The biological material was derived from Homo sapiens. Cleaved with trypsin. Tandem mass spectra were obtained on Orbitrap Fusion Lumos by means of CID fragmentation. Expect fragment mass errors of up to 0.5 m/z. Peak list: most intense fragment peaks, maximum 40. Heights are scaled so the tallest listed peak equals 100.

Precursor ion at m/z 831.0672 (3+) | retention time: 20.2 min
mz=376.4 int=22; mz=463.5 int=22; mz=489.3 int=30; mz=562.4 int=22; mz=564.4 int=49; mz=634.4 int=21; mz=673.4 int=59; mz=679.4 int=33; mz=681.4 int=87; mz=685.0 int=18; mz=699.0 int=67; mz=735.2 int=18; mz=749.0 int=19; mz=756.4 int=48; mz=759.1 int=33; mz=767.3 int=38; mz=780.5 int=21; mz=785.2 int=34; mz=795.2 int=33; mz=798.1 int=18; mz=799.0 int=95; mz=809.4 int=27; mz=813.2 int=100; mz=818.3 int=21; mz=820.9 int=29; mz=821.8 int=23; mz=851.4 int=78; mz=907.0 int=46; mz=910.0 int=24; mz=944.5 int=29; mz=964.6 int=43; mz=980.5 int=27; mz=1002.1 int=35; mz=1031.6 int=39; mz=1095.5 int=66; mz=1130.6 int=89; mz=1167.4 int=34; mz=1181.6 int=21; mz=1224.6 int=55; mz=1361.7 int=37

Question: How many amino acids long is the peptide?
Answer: A total of 20 residues.

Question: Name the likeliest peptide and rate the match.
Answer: (tmt)-SATPSPSSSVHEDEGDDTSK(tmt)
P(correct): 0.99

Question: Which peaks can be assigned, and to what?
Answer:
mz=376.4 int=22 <y1>; mz=463.5 int=22 <y2>; mz=489.3 int=30 <b3>; mz=562.4 int=22 <unknown>; mz=564.4 int=49 <y3>; mz=634.4 int=21 <b11++>; mz=673.4 int=59 <b5>; mz=679.4 int=33 <y4>; mz=681.4 int=87 <y10++>; mz=685.0 int=18 <unknown>; mz=699.0 int=67 <b12++>; mz=735.2 int=18 <unknown>; mz=749.0 int=19 <unknown>; mz=756.4 int=48 <b13++>; mz=759.1 int=33 <unknown>; mz=767.3 int=38 <unknown>; mz=780.5 int=21 <unknown>; mz=785.2 int=34 <unknown>; mz=795.2 int=33 <unknown>; mz=798.1 int=18 <unknown>; mz=799.0 int=95 <unknown>; mz=809.4 int=27 <unknown>; mz=813.2 int=100 <unknown>; mz=818.3 int=21 <y13++>; mz=820.9 int=29 <b14++>; mz=821.8 int=23 <unknown>; mz=851.4 int=78 <y6>; mz=907.0 int=46 <b16++>; mz=910.0 int=24 <y15++>; mz=944.5 int=29 <b8>; mz=964.6 int=43 <b17++>; mz=980.5 int=27 <y7>; mz=1002.1 int=35 <y17++>; mz=1031.6 int=39 <b9>; mz=1095.5 int=66 <y8>; mz=1130.6 int=89 <b10>; mz=1167.4 int=34 <unknown>; mz=1181.6 int=21 <unknown>; mz=1224.6 int=55 <y9>; mz=1361.7 int=37 <y10>

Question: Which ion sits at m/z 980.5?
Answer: m/z 980.5 corresponds to y7, i.e. the last 7 residues (EGDDTSK), charge 1+.

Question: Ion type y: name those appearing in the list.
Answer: y1, y2, y3, y4, y6, y7, y8, y9, y10, y13, y15 and y17.

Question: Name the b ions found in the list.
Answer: b3, b5, b8, b9, b10, b11, b12, b13, b14, b16 and b17.